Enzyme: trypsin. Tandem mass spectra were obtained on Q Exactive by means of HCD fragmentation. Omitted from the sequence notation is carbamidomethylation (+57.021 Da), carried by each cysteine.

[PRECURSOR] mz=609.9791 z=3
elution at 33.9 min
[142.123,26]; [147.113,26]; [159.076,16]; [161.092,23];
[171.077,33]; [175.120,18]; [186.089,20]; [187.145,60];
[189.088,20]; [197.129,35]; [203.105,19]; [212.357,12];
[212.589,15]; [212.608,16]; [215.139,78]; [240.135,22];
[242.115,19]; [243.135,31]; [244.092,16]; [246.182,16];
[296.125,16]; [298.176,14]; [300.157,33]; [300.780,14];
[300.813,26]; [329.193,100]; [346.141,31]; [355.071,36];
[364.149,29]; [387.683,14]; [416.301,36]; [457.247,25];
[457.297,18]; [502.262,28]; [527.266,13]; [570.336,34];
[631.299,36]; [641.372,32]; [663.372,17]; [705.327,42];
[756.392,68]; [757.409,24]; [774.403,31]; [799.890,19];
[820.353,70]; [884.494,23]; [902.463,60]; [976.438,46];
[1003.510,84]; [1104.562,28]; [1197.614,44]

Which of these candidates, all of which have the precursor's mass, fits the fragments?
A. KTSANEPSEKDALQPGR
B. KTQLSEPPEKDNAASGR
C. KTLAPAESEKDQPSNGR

A, that is, KTSANEPSEKDALQPGR. How many b and y ions match? 11 for A, 2 for B and 2 for C.

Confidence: 0.99
Peak annotations: 175.120 (y1), 329.193 (y3), 457.247 (y4), 570.336 (y5), 641.372 (y6), 756.392 (y7), 884.494 (y8), 1197.614 (y11), 799.890 (y15²⁺), 502.262 (b5), 631.299 (b6), 300.157 (b3-NH3)